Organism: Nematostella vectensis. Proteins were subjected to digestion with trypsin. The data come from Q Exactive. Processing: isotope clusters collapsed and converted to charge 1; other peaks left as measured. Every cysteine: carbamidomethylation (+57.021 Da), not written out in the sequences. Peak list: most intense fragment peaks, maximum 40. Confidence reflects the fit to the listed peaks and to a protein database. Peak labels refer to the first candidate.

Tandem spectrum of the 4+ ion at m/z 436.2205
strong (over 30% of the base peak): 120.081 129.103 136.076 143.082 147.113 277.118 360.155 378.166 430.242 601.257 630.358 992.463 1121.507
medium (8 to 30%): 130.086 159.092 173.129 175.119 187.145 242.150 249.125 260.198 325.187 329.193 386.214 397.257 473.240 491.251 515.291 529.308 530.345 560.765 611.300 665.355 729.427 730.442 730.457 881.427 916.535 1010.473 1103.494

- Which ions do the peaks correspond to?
  147.113 [y1 +K] | 260.198 [y2 +I] | 397.257 [y3 +H] | 665.355 [y5 +HM] | 881.427 [y7 +SE] | 1010.473 [y8 +E] | 277.118 [b2 +FE] | 378.166 [b3 +T] | 491.251 [b4 +L] | 129.103 [y1-H2O] | 130.086 [y1-NH3] | 992.463 [y8-H2O] | 1121.507 [y9-NH3] | 560.765 [y9-H2O^2] | 360.155 [b3-H2O] | 473.240 [b4-H2O] | 249.125 [a2] | 242.150 [internal LQ] | 120.081 [imm. F]

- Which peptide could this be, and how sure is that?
    FETLLQESEHMHIK | 0.99

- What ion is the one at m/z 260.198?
  m/z 260.198 = y2; the last 2 residues (IK), charge 1+.

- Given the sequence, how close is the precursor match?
  The computed m/z is 436.2199; the error is therefore +1.4 ppm.

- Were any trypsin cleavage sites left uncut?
  None.